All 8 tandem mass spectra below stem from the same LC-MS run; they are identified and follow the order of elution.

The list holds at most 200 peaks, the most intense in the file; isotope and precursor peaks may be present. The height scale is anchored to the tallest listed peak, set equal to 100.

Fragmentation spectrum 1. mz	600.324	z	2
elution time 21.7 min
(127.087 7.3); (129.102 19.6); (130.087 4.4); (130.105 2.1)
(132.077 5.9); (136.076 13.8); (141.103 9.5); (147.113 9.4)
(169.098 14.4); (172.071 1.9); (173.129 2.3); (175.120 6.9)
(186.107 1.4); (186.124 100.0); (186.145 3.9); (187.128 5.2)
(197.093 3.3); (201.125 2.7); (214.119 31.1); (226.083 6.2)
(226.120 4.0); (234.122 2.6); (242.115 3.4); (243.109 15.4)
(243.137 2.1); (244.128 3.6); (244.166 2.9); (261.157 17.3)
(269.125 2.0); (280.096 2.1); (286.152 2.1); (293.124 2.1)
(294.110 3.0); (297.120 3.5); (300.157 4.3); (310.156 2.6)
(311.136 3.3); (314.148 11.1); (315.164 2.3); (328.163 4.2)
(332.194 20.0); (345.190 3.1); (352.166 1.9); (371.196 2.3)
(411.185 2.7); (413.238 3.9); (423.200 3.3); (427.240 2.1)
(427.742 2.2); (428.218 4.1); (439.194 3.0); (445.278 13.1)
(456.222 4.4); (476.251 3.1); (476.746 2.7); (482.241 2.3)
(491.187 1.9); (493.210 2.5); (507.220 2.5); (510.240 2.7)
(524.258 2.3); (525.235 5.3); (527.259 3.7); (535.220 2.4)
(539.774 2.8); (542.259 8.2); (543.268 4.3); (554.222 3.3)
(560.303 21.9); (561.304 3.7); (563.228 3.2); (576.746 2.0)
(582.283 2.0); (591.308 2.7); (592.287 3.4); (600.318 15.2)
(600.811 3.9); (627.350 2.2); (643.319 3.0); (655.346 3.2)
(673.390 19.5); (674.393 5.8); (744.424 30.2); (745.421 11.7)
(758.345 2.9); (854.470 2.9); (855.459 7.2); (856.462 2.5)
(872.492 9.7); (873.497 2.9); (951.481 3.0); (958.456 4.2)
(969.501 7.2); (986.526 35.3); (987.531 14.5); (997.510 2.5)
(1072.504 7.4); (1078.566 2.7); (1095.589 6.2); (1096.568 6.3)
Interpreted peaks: {"186.124": "a2", "986.526": "y9", "214.119": "b2", "744.424": "y7", "560.303": "y5", "332.194": "y3", "129.102": "y1-H2O", "673.390": "y6", "261.157": "y2", "243.109": "internal NQ", "987.531": "y9 isotope", "445.278": "y4", "745.421": "y7 isotope", "314.148": "internal NQA", "872.492": "y8", "147.113": "y1", "855.459": "y8-NH3", "969.501": "y9-NH3", "674.393": "y6 isotope", "187.128": "a2 isotope", "130.087": "y1-NH3", "456.222": "b4", "300.157": "internal AID", "328.163": "b3", "428.218": "internal QAID", "413.238": "internal AIDI", "561.304": "y5 isotope", "527.259": "b5", "244.128": "y2-NH3", "197.093": "b2-NH3", "311.136": "b3-NH3", "439.194": "b4-NH3", "854.470": "y8-H2O", "873.497": "y8 isotope", "310.156": "b3-H2O", "856.462": "y8-NH3 isotope", "315.164": "y3-NH3", "427.742": "y8-H2O++", "130.105": "y1-H2O isotope"}
Leading candidate: NVNQAIDIANK (99%)

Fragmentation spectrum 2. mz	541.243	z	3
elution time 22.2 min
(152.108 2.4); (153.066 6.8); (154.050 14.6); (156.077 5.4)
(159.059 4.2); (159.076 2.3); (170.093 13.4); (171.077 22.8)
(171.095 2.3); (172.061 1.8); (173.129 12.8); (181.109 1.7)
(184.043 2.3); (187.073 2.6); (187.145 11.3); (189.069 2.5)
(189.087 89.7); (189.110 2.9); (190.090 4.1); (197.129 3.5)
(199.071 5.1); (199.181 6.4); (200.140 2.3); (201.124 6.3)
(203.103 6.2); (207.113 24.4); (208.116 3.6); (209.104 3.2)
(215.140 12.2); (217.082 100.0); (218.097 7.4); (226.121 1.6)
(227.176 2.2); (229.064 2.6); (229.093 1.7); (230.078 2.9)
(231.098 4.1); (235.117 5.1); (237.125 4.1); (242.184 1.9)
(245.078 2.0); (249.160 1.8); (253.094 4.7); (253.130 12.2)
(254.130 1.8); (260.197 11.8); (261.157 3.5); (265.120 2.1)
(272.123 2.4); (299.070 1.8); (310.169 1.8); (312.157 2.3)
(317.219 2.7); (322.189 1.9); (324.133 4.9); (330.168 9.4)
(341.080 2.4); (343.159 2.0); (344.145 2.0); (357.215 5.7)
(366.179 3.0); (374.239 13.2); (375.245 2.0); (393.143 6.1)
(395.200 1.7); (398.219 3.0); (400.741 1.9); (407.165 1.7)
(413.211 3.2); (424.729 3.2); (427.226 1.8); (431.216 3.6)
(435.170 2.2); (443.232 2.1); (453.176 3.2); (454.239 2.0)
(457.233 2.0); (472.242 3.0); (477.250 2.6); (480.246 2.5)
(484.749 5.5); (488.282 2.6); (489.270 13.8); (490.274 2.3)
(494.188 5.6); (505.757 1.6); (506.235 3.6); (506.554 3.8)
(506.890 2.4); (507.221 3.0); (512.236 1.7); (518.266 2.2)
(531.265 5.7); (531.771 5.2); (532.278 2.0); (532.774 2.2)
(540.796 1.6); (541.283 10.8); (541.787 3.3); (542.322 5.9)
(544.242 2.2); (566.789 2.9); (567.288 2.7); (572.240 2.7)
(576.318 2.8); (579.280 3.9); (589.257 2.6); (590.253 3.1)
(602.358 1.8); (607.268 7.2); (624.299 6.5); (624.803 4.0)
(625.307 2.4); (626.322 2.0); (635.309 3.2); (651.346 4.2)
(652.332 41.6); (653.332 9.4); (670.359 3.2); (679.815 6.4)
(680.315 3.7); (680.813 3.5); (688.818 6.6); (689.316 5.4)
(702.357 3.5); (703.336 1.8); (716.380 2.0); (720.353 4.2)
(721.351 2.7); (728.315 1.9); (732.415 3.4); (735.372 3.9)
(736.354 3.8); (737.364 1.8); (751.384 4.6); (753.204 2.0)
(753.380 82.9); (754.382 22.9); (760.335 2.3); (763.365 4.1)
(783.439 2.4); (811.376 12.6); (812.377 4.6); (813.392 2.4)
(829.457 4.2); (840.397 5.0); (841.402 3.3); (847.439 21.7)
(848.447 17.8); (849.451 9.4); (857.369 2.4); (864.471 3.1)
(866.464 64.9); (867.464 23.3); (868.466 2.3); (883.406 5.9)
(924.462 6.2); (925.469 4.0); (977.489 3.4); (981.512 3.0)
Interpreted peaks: {"374.239": "y3", "811.376": "y6", "260.197": "y2", "218.097": "a2", "688.818": "y11++", "624.299": "y10++", "679.815": "y11-H2O++", "924.462": "y7", "531.265": "y8++", "357.215": "y3-NH3", "689.316": "y11++ isotope", "531.771": "y8++ isotope", "812.377": "y6 isotope", "651.346": "y5", "925.469": "y7 isotope", "624.803": "y10++ isotope", "680.315": "y11-H2O++ isotope", "680.813": "y11-H2O++ 2nd isotope", "566.789": "y9++", "567.288": "y9++ isotope", "488.282": "y4", "229.064": "b2-NH3", "625.307": "y10++ 2nd isotope", "375.245": "y3 isotope", "242.184": "y2-H2O"}
Leading candidate: NMEDAHIC(+57.02)YNNLK (90%)

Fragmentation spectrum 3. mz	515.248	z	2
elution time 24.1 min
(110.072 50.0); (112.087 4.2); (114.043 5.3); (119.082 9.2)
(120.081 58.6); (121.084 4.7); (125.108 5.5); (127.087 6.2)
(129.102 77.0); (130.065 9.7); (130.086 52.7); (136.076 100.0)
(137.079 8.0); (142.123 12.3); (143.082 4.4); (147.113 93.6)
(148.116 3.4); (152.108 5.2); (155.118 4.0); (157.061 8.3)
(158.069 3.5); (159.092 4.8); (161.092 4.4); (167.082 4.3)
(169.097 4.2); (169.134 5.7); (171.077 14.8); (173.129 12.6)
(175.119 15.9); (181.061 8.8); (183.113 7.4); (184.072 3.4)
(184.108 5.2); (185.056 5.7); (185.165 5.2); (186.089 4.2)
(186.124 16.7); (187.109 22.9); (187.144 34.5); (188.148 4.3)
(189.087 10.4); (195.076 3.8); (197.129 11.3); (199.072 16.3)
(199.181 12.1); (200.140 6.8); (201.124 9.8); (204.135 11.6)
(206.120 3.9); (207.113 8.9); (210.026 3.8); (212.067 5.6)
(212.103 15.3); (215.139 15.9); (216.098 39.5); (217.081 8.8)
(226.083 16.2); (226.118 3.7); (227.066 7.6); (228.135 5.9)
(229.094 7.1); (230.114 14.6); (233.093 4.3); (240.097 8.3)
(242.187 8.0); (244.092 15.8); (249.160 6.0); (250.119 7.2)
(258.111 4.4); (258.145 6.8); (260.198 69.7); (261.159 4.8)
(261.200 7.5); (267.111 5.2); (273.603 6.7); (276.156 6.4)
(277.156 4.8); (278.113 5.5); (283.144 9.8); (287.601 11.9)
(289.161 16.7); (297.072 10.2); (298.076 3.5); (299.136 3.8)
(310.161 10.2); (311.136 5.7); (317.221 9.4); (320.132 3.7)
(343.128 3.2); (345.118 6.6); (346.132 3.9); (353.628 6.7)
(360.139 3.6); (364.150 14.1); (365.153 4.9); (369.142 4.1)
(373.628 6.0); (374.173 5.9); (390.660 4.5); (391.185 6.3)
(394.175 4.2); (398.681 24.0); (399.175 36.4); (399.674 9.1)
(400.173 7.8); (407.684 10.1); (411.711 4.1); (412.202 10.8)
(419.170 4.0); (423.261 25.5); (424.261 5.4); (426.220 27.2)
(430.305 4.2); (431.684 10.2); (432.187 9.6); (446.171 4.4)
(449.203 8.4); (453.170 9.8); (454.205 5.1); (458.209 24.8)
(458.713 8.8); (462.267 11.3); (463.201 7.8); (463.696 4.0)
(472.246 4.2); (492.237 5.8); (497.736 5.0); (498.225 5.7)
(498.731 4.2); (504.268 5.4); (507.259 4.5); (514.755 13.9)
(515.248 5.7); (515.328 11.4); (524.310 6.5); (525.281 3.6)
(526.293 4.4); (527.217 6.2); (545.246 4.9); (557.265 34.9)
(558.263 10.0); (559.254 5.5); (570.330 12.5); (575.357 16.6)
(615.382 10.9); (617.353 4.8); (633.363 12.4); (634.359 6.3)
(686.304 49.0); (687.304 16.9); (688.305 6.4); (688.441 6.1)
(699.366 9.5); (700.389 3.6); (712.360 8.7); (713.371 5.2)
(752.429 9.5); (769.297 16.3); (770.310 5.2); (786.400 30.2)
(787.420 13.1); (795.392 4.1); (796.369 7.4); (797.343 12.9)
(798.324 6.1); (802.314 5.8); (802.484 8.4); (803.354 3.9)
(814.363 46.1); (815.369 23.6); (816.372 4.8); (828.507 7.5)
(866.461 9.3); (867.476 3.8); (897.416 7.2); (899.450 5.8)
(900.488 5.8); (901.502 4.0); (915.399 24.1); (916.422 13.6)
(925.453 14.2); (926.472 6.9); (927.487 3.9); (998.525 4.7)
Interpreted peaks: {"136.076": "immonium Y", "147.113": "y1", "129.102": "y1-H2O", "260.198": "y2", "120.081": "immonium F", "130.086": "y1-NH3", "216.098": "a2", "786.400": "y6", "423.261": "y3", "226.083": "b2-H2O", "244.092": "b2", "364.150": "internal SEF", "570.330": "y4", "699.366": "y5", "242.187": "y2-H2O", "137.079": "immonium Y isotope", "227.066": "b2-NH3", "261.200": "y2 isotope", "527.217": "internal SEFY", "515.248": "parent++", "424.261": "y3 isotope", "365.153": "internal SEF isotope", "277.156": "y4-NH3++", "121.084": "immonium F isotope", "148.116": "y1 isotope"}
Leading candidate: NESEFYLK (99%)

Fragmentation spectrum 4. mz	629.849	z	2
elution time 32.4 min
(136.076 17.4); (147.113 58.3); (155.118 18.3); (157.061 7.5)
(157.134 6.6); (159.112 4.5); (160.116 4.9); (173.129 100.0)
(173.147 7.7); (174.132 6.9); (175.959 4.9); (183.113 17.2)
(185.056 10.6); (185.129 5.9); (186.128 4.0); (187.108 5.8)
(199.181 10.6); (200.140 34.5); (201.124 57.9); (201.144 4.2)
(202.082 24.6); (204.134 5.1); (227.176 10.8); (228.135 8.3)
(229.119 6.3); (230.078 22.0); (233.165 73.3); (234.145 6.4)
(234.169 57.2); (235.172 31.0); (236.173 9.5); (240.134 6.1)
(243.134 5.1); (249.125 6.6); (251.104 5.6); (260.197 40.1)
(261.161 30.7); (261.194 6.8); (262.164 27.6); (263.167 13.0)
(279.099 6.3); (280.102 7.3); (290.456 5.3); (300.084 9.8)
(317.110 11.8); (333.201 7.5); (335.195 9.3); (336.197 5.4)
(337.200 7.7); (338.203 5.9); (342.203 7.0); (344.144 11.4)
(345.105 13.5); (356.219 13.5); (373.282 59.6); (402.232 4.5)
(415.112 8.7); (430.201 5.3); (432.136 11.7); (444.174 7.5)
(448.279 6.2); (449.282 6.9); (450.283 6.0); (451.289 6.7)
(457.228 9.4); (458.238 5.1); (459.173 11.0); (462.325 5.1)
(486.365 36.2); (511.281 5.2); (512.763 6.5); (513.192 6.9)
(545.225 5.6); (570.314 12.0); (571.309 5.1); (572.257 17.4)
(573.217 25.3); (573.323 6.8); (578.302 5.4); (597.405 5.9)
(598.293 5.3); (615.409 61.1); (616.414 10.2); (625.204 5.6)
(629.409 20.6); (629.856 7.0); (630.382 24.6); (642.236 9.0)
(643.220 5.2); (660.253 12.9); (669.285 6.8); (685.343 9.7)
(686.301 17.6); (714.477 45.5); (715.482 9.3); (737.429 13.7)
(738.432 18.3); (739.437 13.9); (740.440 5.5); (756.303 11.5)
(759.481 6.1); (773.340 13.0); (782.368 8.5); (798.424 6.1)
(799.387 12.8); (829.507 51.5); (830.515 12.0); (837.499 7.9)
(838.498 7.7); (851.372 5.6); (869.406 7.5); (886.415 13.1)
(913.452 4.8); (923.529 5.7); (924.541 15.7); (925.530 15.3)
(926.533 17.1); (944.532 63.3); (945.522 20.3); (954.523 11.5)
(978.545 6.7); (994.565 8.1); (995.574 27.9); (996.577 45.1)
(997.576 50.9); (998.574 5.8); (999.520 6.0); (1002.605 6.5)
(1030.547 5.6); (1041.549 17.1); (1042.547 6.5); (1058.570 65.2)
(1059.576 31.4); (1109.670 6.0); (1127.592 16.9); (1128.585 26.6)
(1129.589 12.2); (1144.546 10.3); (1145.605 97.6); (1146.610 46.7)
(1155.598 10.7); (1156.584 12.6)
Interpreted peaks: {"173.129": "a2", "1145.605": "y10", "1058.570": "y9", "944.532": "y8", "615.409": "y5", "373.282": "y3", "147.113": "y1", "201.124": "b2", "829.507": "y7", "1146.610": "y10 isotope", "714.477": "y6", "260.197": "y2", "486.365": "y4", "1059.576": "y9 isotope", "1128.585": "y10-NH3", "202.082": "internal SN", "230.078": "internal ND", "183.113": "b2-H2O", "1041.549": "y9-NH3", "1127.592": "y10-H2O", "356.219": "internal EIL", "345.105": "internal NDD", "886.415": "b8", "773.340": "b7", "1129.589": "y10-NH3 isotope", "830.515": "y7 isotope", "317.110": "internal SND", "432.136": "internal SNDD", "756.303": "b7-NH3", "344.144": "internal DVE", "459.173": "internal DDVE", "227.176": "internal IL", "199.181": "internal IL-CO", "616.414": "y5 isotope", "457.228": "internal DVEI", "715.482": "y6 isotope", "444.174": "internal NDDV", "342.203": "internal VEI", "174.132": "a2 isotope", "1042.547": "y9-NH3 isotope", "229.119": "internal VE", "597.405": "y5-H2O", "545.225": "b5", "243.134": "internal EI"}
Leading candidate: LSNDDVEILLK (99%)

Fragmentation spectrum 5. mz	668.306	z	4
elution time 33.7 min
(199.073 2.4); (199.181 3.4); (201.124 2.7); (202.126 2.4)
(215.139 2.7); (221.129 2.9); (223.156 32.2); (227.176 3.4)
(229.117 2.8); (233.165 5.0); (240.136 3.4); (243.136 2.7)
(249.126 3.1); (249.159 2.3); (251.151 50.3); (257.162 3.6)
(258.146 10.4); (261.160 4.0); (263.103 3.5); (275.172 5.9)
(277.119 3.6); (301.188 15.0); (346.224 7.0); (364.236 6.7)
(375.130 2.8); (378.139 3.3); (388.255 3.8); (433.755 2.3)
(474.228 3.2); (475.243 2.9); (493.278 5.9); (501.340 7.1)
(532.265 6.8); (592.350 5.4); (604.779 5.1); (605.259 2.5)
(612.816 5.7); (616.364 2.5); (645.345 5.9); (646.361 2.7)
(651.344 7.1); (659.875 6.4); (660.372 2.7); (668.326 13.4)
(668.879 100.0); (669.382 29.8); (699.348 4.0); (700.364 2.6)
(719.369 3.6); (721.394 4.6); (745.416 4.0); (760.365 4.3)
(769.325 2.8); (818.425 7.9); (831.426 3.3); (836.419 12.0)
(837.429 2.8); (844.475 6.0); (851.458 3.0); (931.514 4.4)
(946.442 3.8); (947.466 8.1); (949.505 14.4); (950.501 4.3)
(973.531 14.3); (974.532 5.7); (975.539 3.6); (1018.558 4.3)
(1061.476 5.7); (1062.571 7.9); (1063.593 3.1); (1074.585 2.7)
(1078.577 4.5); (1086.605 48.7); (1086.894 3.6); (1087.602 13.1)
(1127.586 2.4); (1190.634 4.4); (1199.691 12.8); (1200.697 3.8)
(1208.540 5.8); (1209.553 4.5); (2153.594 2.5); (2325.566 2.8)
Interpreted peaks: {"651.344": "b6-H2O", "532.265": "y4", "645.345": "y5", "1208.540": "y10", "1061.476": "y9", "604.779": "y10++", "1209.553": "y10 isotope", "760.365": "y6", "946.442": "y8", "831.426": "y7", "475.243": "y3", "769.325": "y13++", "199.073": "b2-H2O"}
Leading candidate: ESNKPISETFDDVFDDADIGYHR (90%)
Probably co-isolated: HLLEVEDLLQK (2+, m/z 668.88): b2 251.151, y2 275.172, b3 364.236, y3 388.255, b4 493.278, y4 501.340, b5 592.350, b6 721.394, y6 745.416, b7 836.419, b8 949.505, y8 973.531, y9 1086.605, y10 1199.691

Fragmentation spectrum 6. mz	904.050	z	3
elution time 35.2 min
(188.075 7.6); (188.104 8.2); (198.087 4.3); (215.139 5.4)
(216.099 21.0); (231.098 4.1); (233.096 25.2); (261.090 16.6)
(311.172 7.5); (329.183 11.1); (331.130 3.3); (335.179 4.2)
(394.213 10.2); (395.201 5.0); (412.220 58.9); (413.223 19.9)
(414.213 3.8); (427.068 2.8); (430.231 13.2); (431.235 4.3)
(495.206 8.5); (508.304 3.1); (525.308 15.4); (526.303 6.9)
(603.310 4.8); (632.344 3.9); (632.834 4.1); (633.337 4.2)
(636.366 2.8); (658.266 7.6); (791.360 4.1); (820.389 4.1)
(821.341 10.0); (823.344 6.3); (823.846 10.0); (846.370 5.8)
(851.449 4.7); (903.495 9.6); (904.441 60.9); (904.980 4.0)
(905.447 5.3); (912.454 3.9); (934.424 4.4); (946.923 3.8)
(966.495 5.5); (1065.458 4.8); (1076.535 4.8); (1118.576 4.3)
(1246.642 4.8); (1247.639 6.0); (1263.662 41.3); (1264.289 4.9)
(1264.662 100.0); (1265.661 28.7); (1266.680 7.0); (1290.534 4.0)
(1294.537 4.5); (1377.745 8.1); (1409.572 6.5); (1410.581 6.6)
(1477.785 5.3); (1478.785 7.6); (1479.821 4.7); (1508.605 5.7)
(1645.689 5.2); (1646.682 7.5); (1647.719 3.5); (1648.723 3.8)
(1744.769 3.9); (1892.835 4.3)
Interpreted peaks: {"233.096": "a2", "261.090": "b2", "821.341": "y6", "823.846": "b14++ isotope", "495.206": "y4", "658.266": "y5", "1646.682": "b14 isotope", "1410.581": "y11 isotope", "1409.572": "y11", "823.344": "b14++", "1508.605": "y12", "1645.689": "b14", "1065.458": "b9", "1294.537": "y10", "934.424": "y7", "335.179": "y3", "1744.769": "y14"}
Leading candidate: MEEDTNVFVHVDNDMLYYC(+57.02)GMK (99%)
Probably co-isolated: NTLTIPSIDNTYINVK (2+, m/z 903.49): b2 216.099, b3 329.183, b4 430.231, y8 966.495, y11 1263.662

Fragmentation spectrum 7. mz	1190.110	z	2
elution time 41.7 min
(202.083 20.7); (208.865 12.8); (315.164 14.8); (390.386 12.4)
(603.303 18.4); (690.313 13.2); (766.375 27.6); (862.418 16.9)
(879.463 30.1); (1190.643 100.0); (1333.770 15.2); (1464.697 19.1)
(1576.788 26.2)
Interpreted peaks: {"879.463": "y7", "766.375": "y6", "1576.788": "y13", "202.083": "b2", "603.303": "y5", "862.418": "y7-NH3", "315.164": "b3", "690.313": "b6"}
Leading candidate: SNIFNNILNENNILYNDINK (90%)

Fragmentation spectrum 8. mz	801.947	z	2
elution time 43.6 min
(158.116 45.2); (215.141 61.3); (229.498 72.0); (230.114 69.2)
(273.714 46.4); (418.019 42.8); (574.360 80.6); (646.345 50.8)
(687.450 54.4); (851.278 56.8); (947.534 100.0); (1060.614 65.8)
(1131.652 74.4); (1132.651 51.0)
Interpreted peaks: {"947.534": "y8", "574.360": "y5", "1131.652": "y10", "230.114": "internal TQ", "1060.614": "y9", "215.141": "b2", "687.450": "y6", "1132.651": "y10 isotope"}
Leading candidate: ITQEAIEMILSNIK (90%)

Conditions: The study characterises S-adenosylmethionine synthetase (PfSAMS) of Plasmodium falciparum with a conditional knockdown and proximity-dependent biotin identification (BioID). Parasite lines expressing PfSAMS fused to GFP-BirA were biotin-labelled, and biotinylated proteins from schizonts or gametocytes were enriched on streptavidin and compared with controls to define the PfSAMS interaction network. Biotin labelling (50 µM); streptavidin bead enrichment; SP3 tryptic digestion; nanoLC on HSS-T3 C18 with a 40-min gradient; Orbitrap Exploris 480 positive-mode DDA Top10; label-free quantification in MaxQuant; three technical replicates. Sample conditions: organism: Plasmodium falciparum; strain: NF54; extract: streptavidin pull-down of biotinylated proteins; method: nanoLC-MS/MS Orbitrap Exploris 480 DDA positive mode. The proteins underwent trypsin digestion. Fragmented by HCD.